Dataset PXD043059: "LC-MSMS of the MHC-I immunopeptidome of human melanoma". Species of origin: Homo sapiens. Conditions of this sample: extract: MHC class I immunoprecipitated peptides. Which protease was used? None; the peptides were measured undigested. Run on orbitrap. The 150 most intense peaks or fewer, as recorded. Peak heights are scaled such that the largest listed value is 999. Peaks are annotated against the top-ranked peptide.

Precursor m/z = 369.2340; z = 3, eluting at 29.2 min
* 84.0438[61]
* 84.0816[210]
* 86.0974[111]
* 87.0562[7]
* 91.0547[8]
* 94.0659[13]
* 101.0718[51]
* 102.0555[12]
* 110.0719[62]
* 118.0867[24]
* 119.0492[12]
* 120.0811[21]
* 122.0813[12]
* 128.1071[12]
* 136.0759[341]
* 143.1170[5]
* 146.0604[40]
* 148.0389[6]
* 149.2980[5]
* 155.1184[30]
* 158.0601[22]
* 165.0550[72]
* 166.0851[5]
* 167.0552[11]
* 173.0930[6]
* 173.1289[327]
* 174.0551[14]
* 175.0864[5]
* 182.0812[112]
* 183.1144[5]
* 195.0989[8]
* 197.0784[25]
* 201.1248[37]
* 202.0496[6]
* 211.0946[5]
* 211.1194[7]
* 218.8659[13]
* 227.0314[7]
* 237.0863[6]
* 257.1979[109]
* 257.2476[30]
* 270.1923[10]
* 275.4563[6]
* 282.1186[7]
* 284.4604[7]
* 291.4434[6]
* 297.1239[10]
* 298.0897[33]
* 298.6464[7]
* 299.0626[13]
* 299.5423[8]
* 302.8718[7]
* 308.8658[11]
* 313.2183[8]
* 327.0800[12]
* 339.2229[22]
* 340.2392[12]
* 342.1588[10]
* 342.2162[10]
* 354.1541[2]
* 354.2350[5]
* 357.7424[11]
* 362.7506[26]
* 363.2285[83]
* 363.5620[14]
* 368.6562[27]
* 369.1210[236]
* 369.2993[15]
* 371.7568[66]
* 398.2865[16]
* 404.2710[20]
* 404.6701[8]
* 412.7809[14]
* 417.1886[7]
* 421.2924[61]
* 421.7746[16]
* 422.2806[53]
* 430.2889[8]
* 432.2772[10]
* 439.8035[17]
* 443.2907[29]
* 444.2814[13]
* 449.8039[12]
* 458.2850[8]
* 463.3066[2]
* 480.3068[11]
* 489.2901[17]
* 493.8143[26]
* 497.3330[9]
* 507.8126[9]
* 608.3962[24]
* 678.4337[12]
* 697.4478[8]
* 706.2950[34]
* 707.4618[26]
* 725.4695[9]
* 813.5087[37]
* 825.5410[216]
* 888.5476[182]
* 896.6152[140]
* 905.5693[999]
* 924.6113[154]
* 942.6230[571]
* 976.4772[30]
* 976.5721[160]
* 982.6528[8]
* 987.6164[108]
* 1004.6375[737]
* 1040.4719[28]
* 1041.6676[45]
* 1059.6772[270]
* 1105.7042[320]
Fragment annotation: 182.08 y1, 678.43 y5, 905.57 y7, 1004.64 y8, 201.12 b2, 697.45 b6, 825.54 b7, 924.61 b8, 888.55 y7-NH3, 987.62 y8-NH3, 183.11 b2-H2O, 404.27 b7-H2O++, 173.13 a2, 896.62 a8, 363.23 parent-H2O+++, 270.19 internal RI, 398.29 internal IRK, 497.33 internal ARIR, 84.08 Imm-K-NH3, 86.10 Imm-L/I, 136.08 Imm-Y, 363.56 parent-H2O+++ 13C
Putative IDs:
1) TVARIRKVY (99%)
Chemical formula: C50H88N16O12
Intensity explained: 55%
Backbone bonds with an ion: 6 of 8
Protein match: WD repeat and FYVE domain-containing protein 3 (WDFY3, Q8IZQ1)
Observed mass: 1104.680 Da